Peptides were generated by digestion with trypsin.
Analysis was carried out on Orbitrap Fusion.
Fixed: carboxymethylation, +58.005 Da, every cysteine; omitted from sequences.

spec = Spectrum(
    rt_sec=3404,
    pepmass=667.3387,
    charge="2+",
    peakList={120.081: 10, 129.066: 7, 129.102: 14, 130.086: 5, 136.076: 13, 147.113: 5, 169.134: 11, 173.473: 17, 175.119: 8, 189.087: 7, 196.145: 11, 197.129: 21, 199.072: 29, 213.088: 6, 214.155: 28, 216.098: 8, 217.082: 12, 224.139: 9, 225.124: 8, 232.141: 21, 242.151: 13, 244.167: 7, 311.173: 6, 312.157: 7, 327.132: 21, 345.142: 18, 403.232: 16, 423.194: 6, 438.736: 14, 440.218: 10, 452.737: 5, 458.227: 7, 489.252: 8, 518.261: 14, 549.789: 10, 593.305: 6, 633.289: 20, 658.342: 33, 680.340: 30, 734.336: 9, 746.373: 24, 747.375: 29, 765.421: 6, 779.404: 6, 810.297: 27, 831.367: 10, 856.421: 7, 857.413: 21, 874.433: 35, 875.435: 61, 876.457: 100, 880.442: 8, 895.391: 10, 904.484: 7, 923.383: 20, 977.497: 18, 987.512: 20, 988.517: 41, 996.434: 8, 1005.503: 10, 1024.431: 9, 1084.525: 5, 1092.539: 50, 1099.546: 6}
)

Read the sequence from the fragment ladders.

The precursor, m/z 667.3387 with charge state 2+, has neutral mass 1332.663 Da.

y ions read from the C-terminal end; the starting point is water plus a proton (19.018):
y1 175.119: +156.101 = R
y2 232.141: +57.022 = G
y? 593.305: +361.164 = a stretch of undetermined residues
y? 680.340: +87.035 = S
y? 779.404: +99.064 = V
y? 876.457: +97.053 = P
y? 1005.503: +129.046 = E
y? 1092.539: +87.036 = S
Whole peptide (MH+) minus the last y ion: 241.13 = possibly L/I + Q

Series: b; read from: N-terminus; start: a proton (1.007):
b2 242.151: +241.144 = possibly L/I + Q
b4 458.227: +216.076 = possibly D + T, or E + S
b? 987.512: +529.285 = a stretch of undetermined residues
MH+ - H2O - last b ion: 328.15 = a stretch of undetermined residues

The complement of y 593.305 lies 246.14 from b 987.512: possibly F + V
The complement of y 232.141 lies 115.02 from b 987.512: D

The steps fix [241.144 Da]SEPVS[246.14 Da]DGR, where a mass stands for residues that they leave open.

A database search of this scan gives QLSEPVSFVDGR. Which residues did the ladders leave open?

Gap 241.144 -> QL (241.143)
Gap 246.14 -> FV (246.137)
Whole peptide: calculated 1332.667 Da, measured 1332.663.

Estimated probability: 99%
Fragment annotation: 175.119 y1+ | 232.141 y2+ | 593.305 y5+ | 680.340 y6+ | 779.404 y7+ | 876.457 y8+ | 438.736 y8++ | 1005.503 y9+ | 1092.539 y10+ | 242.151 b2+ | 458.227 b4+ | 987.512 b9+ | 224.139 b2-H2O+ | 225.124 b2-NH3+ | 311.173 b3-H2O+ | 312.157 b3-NH3+ | 440.218 b4-H2O+ | 1084.525 b10-H2O+ | 214.155 a2+ | 658.342 p-H2O++ | 120.081 Imm-F